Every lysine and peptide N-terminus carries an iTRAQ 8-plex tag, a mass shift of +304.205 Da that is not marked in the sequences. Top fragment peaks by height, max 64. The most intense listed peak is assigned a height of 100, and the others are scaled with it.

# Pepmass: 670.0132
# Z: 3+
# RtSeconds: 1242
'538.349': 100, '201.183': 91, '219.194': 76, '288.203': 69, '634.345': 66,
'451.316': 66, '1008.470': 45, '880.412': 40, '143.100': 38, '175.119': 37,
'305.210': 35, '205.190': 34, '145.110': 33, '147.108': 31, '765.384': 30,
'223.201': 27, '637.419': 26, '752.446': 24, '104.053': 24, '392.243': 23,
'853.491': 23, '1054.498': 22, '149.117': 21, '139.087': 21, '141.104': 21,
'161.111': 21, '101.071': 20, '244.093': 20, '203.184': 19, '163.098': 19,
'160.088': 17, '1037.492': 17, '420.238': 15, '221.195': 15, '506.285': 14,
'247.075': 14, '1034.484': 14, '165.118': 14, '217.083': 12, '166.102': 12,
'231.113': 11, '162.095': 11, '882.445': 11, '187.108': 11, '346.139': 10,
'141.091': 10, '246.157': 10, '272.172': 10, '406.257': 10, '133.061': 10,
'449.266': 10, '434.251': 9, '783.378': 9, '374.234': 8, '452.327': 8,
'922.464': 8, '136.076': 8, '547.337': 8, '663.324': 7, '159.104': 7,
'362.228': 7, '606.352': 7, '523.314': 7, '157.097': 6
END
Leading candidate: SGGQMDQFTDVSK
P(correct): 99%
Close rivals: none found
Elemental formula: C71[13C]14H138N22[15N]2O29S; Theoretical neutral mass: 2007.0193 Da; Matched intensity: 37%; Bonds covered: 12 of 12; Species: Acanthochromis polyacanthus; Observed mass: 2007.018 Da
Peak annotations: 101.071 (immonium Q); 104.053 (immonium M); 305.210 (cleaved tag); 392.243 (b1+); 449.266 (b2+); 451.316 (y1+); 506.285 (b3+); 538.349 (y2+); 606.352 (a4+); 634.345 (b4+); 637.419 (y3+); 752.446 (y4+); 765.384 (b5+); 853.491 (y5+); 880.412 (b6+); 1008.470 (b7+)

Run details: The sample derives from Acanthochromis polyacanthus. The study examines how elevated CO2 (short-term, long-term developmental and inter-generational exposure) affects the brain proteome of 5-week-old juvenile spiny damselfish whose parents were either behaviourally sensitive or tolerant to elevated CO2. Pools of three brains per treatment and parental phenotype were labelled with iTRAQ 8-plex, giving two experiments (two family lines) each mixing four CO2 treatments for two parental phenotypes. The sample: material: whole brain; time: juvenile, 5 weeks old; extract: protein, tryptic peptides, SCX fractionated; mixed channels: control and elevated CO2 (short-term, long-term, inter-generational) for sensitive and tolerant parental phenotypes. The peptides result from digestion with trypsin. The mass spectrometer used for acquisition was Q Exactive HF.